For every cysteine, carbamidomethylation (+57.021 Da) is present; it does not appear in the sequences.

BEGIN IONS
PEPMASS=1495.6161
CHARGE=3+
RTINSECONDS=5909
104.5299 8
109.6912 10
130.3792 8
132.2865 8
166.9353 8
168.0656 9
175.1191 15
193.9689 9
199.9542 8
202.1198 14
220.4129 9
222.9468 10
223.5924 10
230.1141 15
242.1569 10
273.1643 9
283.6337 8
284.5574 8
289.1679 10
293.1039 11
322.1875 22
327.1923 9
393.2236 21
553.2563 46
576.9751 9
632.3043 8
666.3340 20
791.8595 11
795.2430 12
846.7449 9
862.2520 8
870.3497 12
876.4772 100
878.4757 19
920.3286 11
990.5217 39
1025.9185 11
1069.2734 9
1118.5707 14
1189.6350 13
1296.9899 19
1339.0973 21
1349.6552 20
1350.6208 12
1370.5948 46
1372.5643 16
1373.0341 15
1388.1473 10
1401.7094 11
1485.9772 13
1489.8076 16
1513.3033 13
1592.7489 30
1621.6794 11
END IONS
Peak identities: y1 at 175.1191; y2 at 322.1875; y3 at 393.2236; y4 at 553.2563; y5 at 666.3340; y7 at 876.4772; y8 at 990.5217; y9 at 1118.5707; y10 at 1189.6350; y11 at 1349.6552; y13 at 1592.7489
Candidate: NVIGGFECTCEEGFEPGPM[Oxidation]M[Oxidation]TCEDINECAQNPLLCAFR (80%)
Observed mass: 4483.826 Da

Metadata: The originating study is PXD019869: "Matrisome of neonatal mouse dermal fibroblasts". Species of origin: Mus musculus. The sample: material: extracellular matrix deposited by neonatal dermal fibroblasts; genotype: wild type; extract: decellularized matrix, urea solubilized, deglycosylated, Lys-C/trypsin digest. Proteins were digested with trypsin. Instrument: LTQ Orbitrap Velos.